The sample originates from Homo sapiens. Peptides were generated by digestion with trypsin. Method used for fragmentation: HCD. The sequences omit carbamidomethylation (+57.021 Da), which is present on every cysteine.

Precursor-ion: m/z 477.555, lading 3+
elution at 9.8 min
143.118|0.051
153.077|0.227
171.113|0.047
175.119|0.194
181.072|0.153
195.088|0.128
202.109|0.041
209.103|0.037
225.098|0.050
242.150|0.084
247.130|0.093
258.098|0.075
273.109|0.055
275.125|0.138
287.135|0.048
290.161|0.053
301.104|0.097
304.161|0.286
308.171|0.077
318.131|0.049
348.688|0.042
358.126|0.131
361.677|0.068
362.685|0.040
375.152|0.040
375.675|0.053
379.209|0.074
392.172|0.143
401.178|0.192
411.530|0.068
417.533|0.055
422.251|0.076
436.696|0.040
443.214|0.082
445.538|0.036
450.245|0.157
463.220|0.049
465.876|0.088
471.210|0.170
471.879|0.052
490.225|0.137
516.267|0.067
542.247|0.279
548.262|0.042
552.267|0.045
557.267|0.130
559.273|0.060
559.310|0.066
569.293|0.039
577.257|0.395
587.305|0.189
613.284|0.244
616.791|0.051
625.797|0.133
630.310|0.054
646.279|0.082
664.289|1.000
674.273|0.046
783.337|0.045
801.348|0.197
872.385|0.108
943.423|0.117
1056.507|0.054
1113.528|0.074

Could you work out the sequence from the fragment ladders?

For precursor m/z 477.555 and charge 3+: neutral mass 1429.643 Da.

y ladder, starting at 19.018 for water plus a proton, read from the C-terminus:
y1 175.119: +156.101 = R
y2 304.161: +129.042 = E
y(n) 490.225: +186.064 = a gap that may be W, or A + D, or E + G (this step gives no order)
y(n) 577.257: +87.032 = S
y(n) 664.289: +87.032 = S
y(n) 801.348: +137.059 = H
y(n) 872.385: +71.037 = A
y(n) 943.423: +71.038 = A
y(n) 1056.507: +113.084 = L/I
y(n) 1113.528: +57.021 = G
MH+ minus the last y ion: 317.12 = a gap that may be M + W (this step gives no order)

The b ions, taken from the N-terminus, build up from a proton (1.007):
b1 181.072: +180.065 = H with the terminal +43.01
b2 318.131: +137.059 = H
b3 375.152: +57.021 = G
b5 559.273: +184.121 = a gap that may be A + L/I (this step gives no order)
b6 630.310: +71.037 = A

That gives (carb)-HHGLAAHSS[186.064]ER; these steps do not settle the rest. L stands for leucine or isoleucine, which have the same mass.

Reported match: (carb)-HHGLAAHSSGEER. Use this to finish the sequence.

186.064 = GE (calculated 186.064)
Total: 1429.645 Da calculated, 1429.643 Da from the precursor.

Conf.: confident
Peak labels:
internal GL-CO	143.118
a1	153.077
internal GL	171.113
y1	175.119
b1	181.072
internal HG	195.088
internal AH	209.103
internal HS	225.098
internal GLA	242.150
y2-NH3	287.135
y2	304.161
internal HGL	308.171
b2	318.131
b3	375.152
internal HGLA	379.209
y7-H2O^2+	392.172
y7^2+	401.178
y12^3+	417.533
y8^2+	436.696
prec-NH3^3+	471.879
y4	490.225
y11-H2O^2+	548.262
y11^2+	557.267
b5	559.273
y5	577.257
y12-H2O^2+	616.791
y12^2+	625.797
b6	630.310
y6-H2O	646.279
y6	664.289
y7-H2O	783.337
y7	801.348
y8	872.385
y9	943.423
y10	1056.507
y11	1113.528